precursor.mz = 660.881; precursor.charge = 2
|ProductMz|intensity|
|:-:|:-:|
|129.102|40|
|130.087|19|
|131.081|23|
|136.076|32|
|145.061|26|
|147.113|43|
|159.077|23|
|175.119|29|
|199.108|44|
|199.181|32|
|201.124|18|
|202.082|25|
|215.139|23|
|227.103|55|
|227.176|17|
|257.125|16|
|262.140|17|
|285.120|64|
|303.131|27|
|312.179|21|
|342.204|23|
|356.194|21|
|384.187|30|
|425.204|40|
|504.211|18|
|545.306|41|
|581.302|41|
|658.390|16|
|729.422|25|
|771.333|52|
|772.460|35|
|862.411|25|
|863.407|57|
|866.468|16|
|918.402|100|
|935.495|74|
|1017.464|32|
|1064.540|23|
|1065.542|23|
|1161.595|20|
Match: LIDLHSPAEVVK - 0.90
Calculated mass: 1319.7449 Da
Intensity explained: 16%
Cleavages seen: 5 of 11
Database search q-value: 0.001
Precursor neutral mass: 1319.747 Da
Stretches of unproven order: S6-V11
Fragment assignments: 129.102: y1-H2O | 130.087: y1-NH3 | 147.113: y1 | 199.181: a2 | 227.176: b2 | 342.204: b3 | 729.422: y7 | 866.468: y8

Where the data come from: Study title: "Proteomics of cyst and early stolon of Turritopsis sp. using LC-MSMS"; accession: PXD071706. The digesting enzyme was trypsin. Mass spectrometer: LTQ Orbitrap. Fragmentation method: HCD.